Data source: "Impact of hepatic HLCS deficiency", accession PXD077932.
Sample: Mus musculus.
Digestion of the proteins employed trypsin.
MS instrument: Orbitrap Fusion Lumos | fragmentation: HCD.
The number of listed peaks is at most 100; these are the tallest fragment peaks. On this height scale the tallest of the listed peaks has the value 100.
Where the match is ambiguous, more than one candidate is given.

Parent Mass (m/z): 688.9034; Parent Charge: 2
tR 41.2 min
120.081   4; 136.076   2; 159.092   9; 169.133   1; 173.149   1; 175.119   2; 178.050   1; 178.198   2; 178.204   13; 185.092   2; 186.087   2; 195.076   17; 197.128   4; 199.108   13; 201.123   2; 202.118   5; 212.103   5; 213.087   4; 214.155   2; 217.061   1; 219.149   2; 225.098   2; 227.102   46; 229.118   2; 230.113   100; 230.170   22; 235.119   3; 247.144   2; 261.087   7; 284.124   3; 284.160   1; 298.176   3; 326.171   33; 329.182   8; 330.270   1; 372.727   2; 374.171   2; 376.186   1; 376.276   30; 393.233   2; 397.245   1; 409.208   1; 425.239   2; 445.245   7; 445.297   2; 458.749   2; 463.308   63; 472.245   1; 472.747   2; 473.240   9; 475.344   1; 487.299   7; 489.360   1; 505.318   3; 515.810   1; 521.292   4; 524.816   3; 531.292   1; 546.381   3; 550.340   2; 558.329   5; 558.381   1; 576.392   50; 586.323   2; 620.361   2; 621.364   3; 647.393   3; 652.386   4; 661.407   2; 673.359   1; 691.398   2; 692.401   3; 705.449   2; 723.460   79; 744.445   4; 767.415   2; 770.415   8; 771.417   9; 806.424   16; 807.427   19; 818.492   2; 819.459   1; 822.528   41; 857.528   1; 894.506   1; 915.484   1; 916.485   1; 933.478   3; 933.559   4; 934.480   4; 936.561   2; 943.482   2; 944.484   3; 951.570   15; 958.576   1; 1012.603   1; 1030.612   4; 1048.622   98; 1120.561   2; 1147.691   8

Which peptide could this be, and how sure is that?
1) TQVPEVFLSK[TMT6plex]: 0.99

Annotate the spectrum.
[(120.081, "Imm-F"), (169.133, "internal-VP-CO"), (197.128, "internal-VP"), (199.108, "internal-PE-CO"), (201.123, "internal-LS"), (202.118, "a2+"), (212.103, "b2-H2O+"), (213.087, "b2-NH3+"), (219.149, "internal-VF-CO"), (227.102, "internal-PE"), (229.118, "internal-EV"), (230.113, "b2+"), (230.170, "tag ion"), (247.144, "internal-VF"), (326.171, "internal-VPE"), (329.182, "b3+"), (376.186, "internal-EVF"), (376.276, "y1+"), (409.208, "b4-NH3+"), (425.239, "internal-VPEV"), (445.297, "y2-H2O+"), (463.308, "y2+"), (473.240, "internal-PEVF"), (515.810, "y7-H2O++"), (524.816, "y7++"), (558.381, "y3-H2O+"), (576.392, "y3+"), (586.323, "internal-PEVFL"), (673.359, "internal-PEVFLS"), (705.449, "y4-H2O+"), (723.460, "y4+"), (822.528, "y5+"), (933.559, "y6-H2O+"), (951.570, "y6+"), (1030.612, "y7-H2O+"), (1048.622, "y7+"), (1147.691, "y8+")]